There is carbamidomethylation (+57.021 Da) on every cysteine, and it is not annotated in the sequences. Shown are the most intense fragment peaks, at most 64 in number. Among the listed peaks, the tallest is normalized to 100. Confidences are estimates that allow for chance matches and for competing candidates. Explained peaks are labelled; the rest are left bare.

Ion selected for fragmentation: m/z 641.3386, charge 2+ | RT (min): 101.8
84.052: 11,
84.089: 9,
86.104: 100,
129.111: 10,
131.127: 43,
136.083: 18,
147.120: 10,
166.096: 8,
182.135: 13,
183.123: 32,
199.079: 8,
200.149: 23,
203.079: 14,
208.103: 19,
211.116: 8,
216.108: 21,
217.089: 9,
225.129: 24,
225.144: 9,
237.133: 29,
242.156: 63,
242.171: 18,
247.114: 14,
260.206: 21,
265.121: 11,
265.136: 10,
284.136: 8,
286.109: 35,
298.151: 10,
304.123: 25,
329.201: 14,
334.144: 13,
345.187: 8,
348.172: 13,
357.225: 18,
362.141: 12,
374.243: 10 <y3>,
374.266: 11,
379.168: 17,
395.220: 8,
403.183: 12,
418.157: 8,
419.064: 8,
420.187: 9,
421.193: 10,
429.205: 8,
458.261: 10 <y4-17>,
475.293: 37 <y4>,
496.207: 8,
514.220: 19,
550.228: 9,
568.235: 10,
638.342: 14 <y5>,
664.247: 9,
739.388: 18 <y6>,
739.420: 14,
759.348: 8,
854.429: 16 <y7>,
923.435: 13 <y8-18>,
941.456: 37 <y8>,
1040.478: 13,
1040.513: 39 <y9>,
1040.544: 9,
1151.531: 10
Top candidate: IQVSDTYTNLK - confident
Modifications: none
Share of listed intensity explained: 18%
Bond coverage: 7 of 10
Neutral mass: 1280.663 Da
Residues whose order the peaks leave open: I1-Q2, N9-K11

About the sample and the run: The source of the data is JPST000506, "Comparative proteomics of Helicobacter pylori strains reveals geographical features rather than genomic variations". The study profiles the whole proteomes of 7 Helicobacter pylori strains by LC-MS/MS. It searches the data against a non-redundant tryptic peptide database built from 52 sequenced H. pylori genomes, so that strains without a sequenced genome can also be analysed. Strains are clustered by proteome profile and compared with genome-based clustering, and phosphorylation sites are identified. Experimental condition: organism: Helicobacter pylori. Protein cleavage by trypsin.